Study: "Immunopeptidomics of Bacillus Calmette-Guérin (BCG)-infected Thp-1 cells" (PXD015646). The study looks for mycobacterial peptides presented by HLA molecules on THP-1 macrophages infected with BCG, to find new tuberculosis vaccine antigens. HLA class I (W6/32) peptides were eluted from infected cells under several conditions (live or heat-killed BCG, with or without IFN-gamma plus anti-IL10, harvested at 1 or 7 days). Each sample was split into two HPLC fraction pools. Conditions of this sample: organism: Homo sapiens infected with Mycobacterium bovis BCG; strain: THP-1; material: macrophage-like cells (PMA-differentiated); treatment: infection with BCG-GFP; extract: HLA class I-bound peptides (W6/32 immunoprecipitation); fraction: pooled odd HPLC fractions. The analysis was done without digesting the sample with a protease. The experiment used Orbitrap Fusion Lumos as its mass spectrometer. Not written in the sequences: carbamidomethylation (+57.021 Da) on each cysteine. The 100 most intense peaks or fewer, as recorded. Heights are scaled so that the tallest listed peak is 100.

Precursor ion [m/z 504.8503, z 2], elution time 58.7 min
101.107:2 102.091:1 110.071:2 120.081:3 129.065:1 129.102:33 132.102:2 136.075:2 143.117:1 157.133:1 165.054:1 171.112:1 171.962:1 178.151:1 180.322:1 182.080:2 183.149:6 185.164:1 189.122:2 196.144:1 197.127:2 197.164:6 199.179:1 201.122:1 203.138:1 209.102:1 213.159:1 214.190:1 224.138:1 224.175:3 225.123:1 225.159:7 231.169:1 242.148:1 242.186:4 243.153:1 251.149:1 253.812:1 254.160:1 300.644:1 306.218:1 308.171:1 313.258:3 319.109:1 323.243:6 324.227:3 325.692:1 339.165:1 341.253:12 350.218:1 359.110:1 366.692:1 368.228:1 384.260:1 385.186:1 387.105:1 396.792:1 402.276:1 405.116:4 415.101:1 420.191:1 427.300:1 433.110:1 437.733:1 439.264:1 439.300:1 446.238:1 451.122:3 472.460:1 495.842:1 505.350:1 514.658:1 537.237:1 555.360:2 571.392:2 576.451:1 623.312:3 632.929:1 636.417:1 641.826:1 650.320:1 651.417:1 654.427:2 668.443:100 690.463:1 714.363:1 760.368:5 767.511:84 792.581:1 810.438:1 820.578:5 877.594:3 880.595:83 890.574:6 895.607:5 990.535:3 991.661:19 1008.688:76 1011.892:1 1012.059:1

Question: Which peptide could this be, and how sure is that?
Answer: KLVPRLLGI 99%

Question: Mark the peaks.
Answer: 101.11 = a1, 132.10 = y1, 171.11 = y2-H2O, 185.16 = int(LV-CO), 189.12 = y2, 197.13 = int(VP), 213.16 = int(LV), 214.19 = a2, 224.18 = b2-H2O, 225.16 = b2-NH3, 242.19 = b2, 254.16 = int(PR), 313.26 = a3, 323.24 = b3-H2O, 324.23 = b3-NH3, 341.25 = b3, 384.26 = y7++, 402.28 = b7-NH3++, 439.30 = b8++, 495.84 = parent-H2O++, 571.39 = y5, 651.42 = y6-NH3, 668.44 = y6, 690.46 = b6-NH3, 767.51 = y7, 792.58 = a7, 820.58 = b7, 877.59 = b8, 880.60 = y8, 1008.69 = parent